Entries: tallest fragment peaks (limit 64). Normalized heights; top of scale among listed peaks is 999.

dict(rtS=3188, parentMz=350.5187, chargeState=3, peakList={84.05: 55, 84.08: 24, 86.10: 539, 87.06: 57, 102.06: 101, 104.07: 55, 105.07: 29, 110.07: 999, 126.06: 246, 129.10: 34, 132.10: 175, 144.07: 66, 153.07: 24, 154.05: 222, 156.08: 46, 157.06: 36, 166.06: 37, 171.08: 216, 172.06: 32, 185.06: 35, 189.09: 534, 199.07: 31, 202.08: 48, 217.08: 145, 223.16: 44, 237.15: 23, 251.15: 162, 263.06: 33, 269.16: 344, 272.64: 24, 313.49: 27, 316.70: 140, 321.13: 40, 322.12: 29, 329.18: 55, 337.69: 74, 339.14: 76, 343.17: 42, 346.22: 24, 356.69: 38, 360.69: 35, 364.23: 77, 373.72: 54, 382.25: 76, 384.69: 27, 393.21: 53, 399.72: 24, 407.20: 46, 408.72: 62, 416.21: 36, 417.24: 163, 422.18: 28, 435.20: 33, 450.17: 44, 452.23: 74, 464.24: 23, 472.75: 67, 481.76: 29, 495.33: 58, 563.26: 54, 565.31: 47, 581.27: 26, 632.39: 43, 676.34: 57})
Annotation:
* 132.10 = y(1) +L
* 269.16 = y(2) +H
* 382.25 = y(3) +I
* 495.33 = y(4) +L
* 632.39 = y(5) +H
* 316.70 = y(5)²⁺
* 373.72 = y(6)²⁺ +N
* 417.24 = y(7)²⁺ +S
* 481.76 = y(8)²⁺ +E
* 217.08 = b(2) +SE
* 251.15 = y(2)-H2O
* 364.23 = y(3)-H2O
* 408.72 = y(7)-NH3²⁺
* 472.75 = y(8)-H2O²⁺
* 199.07 = b(2)-H2O
* 189.09 = a(2)
* 202.08 = SN internal
* 321.13 = SNH-H2O internal
* 339.14 = SNH internal
* 452.23 = SNHL internal
* 84.05 = immonium E-H2O
* 86.10 = immonium L/I
* 87.06 = immonium N
* 102.06 = immonium E
* 110.07 = immonium H
Rank 1: SESNHLIHL (0.99)
Mods: none
Chemical formula: C45H72N14O15
Monoisotopic mass: 1048.5302 Da
Bond coverage: 8 of 8
From protein: Exocyst complex component 1 (EXOC1, Q9NV70)
Position in protein: 253-261
Order taken from the database: none

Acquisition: The biological material was derived from Homo sapiens. Recorded for this sample: strain: HAP1; material: cultured cells; extract: HLA class I immunopeptides (W6/32 immunoprecipitation). The peptides went into the measurement without being digested by a protease. Fragment spectra were generated by HCD and measured on Q Exactive HF.